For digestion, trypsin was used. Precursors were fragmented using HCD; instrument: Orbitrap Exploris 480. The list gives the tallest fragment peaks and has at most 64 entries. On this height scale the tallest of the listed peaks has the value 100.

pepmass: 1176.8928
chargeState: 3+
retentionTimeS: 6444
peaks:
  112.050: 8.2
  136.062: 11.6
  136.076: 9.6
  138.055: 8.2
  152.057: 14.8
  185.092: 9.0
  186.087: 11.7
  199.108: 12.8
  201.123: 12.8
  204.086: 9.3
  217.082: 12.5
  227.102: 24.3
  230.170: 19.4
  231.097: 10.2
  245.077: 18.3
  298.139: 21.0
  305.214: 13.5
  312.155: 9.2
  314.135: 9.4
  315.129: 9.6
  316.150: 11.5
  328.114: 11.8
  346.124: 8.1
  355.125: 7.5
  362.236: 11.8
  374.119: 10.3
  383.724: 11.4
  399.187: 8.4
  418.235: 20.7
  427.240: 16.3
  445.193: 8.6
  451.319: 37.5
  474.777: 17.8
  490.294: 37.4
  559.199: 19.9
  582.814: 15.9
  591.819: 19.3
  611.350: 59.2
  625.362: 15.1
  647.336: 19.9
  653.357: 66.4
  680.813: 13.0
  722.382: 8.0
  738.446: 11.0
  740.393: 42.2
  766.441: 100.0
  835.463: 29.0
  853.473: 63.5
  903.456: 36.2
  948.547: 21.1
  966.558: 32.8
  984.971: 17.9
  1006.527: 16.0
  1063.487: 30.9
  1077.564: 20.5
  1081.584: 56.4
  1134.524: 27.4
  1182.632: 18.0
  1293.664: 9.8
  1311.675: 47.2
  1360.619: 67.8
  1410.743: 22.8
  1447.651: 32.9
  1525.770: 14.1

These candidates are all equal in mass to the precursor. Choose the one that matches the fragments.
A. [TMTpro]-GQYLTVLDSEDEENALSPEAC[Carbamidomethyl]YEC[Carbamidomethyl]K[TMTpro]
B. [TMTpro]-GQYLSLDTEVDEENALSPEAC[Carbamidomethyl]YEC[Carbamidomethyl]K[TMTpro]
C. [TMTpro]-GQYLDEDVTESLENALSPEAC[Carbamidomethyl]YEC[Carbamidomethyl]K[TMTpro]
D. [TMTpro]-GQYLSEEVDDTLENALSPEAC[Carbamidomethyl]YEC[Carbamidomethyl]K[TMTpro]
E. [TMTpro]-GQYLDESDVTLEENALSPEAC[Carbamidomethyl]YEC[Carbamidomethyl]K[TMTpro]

[TMTpro]-GQYLSLDTEVDEENALSPEAC[Carbamidomethyl]YEC[Carbamidomethyl]K[TMTpro], choice B.

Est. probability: 0.99
Marked peaks: Imm-Y at 136.076; internal SP at 185.092; internal NA at 186.087; internal PE-CO at 199.108; internal LS at 201.123; internal DT at 217.082; internal PE at 227.102; internal TE at 231.097; internal DE at 245.077; internal PEA at 298.139; whole tag at 305.214; internal SPE at 314.135; internal ENA at 315.129; internal SLD at 316.150; internal DTE-H2O at 328.114; internal DTE at 346.124; b1 at 362.236; internal DEE at 374.119; internal DTEV at 445.193; y1 at 451.319; b2 at 490.294; y2 at 611.350; a3 at 625.362; b3 at 653.357; y8^2 at 680.813; y3-H2O at 722.382; a4 at 738.446; y3 at 740.393; b4 at 766.441; b5-H2O at 835.463; b5 at 853.473; y4 at 903.456; b6-H2O at 948.547; b6 at 966.558; y5 at 1063.487; b7 at 1081.584; y6 at 1134.524; b8 at 1182.632; b9-H2O at 1293.664; b9 at 1311.675; y8 at 1360.619; b10 at 1410.743; y9 at 1447.651; b11 at 1525.770